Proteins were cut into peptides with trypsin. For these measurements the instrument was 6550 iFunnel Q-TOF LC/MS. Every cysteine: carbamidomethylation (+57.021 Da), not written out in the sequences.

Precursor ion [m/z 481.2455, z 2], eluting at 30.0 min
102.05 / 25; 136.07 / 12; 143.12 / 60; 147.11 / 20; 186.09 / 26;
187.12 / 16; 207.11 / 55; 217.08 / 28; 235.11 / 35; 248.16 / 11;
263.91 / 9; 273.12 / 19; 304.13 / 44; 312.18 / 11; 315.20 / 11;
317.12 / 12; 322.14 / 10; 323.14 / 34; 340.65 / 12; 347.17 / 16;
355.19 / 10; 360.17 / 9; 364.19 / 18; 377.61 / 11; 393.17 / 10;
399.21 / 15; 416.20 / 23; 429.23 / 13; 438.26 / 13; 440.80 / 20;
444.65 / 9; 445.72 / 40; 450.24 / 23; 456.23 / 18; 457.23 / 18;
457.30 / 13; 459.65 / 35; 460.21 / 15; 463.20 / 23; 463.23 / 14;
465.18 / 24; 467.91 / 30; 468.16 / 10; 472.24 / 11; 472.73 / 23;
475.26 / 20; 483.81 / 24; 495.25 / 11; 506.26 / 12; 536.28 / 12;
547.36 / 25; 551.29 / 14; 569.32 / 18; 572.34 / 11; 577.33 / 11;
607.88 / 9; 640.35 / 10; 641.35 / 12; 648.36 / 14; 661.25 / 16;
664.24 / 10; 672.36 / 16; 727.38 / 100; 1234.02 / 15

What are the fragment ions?
136.07 -> Y immonium, 207.11 -> a2, 235.11 -> b2, 304.13 -> b3-H2O, 312.18 -> y2, 322.14 -> b3, 355.19 -> y7-H2O++, 364.19 -> y7++, 393.17 -> b4, 399.21 -> y3, 445.72 -> y8++, 456.23 -> y4, 472.24 -> precursor-H2O++, 472.73 -> precursor-NH3++, 506.26 -> b5, 569.32 -> y5, 640.35 -> y6, 727.38 -> y7

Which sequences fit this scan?
AYSALGSHR
How sure: 99%
Next best: none in contention

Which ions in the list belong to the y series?
y2, y3, y4, y5, y6, y7 and y8.

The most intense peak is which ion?
The peak at m/z 727.38 comes from y7, that is, the last 7 residues (SALGSHR), charge 1+.

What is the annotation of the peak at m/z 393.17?
What appears at m/z 393.17 is b4, namely the first 4 residues (AYSA), charge 1+.